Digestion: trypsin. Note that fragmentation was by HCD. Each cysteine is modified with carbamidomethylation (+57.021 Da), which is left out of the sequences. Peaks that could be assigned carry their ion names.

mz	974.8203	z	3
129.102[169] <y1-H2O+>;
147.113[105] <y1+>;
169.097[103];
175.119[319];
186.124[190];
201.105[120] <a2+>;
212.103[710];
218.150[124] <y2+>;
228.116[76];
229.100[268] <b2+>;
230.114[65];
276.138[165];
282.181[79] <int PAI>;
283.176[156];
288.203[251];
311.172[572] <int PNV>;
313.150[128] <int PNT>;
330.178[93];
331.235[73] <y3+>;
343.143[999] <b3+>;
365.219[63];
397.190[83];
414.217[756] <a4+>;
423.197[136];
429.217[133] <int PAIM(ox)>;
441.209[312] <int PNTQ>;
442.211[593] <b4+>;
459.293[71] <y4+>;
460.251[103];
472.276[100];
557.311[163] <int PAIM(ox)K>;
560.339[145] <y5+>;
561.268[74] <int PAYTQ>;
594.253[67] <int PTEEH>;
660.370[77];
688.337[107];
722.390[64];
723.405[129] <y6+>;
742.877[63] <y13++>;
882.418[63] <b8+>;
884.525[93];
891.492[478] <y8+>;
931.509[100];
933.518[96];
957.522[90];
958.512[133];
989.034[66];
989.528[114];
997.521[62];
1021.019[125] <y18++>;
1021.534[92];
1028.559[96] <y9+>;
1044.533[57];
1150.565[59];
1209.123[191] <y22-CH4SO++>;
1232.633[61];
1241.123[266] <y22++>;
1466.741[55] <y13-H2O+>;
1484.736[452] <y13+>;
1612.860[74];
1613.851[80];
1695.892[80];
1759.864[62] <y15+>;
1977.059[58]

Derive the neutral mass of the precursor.
By the relation M = (m/z − 1.00728) × 3, M is 2921.439 Da.

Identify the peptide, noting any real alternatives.
#1 MPNVPNTQPAIM(ox)KPTEEHPAYTQIAK (prob. 0.99)

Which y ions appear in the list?
y1, y2, y3, y4, y5, y6, y8, y9, y13, y15, y18 and y22.